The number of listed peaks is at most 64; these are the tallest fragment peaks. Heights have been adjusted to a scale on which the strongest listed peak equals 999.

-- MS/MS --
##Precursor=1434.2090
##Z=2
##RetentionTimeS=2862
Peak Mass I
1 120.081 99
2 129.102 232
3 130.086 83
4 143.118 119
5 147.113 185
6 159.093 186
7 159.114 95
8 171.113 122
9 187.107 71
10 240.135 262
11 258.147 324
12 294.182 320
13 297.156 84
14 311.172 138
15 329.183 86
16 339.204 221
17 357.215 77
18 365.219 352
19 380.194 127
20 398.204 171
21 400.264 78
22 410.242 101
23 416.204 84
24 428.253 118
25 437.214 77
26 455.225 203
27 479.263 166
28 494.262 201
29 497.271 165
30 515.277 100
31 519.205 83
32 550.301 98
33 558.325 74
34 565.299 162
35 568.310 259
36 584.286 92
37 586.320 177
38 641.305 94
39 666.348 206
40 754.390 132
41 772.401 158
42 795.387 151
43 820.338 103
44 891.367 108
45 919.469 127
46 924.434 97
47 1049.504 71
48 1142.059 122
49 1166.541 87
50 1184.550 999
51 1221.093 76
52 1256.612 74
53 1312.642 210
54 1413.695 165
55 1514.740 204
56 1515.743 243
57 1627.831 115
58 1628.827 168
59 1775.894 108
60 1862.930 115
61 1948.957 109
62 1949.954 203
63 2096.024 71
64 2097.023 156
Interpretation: GLSVASAWFSSFLTTKPYEETAEAFK (prob. 0.99)
Formula: C134H195N29O41
Bonds covered: 20 of 25
Peak annotations:
mz,ion
147.11,y1
294.18,y2
365.22,y3
494.26,y4
565.30,y5
666.35,y6
795.39,y7
924.43,y8
1184.55,y10
1312.64,y11
1413.70,y12
1514.74,y13
1627.83,y14
1948.96,y17
2096.02,y18
171.11,b2
258.15,b3
357.22,b4
428.25,b5
586.32,b7
772.40,b8
919.47,b9
129.10,y1-H2O
130.09,y1-NH3
1166.54,y10-H2O
240.14,b3-H2O
339.20,b4-H2O
410.24,b5-H2O
497.27,b6-H2O
568.31,b7-H2O
754.39,b8-H2O
143.12,a2
558.33,a7
159.11,int SV-CO
187.11,int SV
329.18,int VASA
120.08,immonium F
159.09,immonium W
1515.74,y13 isotope
1628.83,y14 isotope
1949.95,y17 isotope
2097.02,y18 isotope

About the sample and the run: Enzyme: trypsin. The mass spectrometer used was Q Exactive HF, with HCD as the fragmentation method.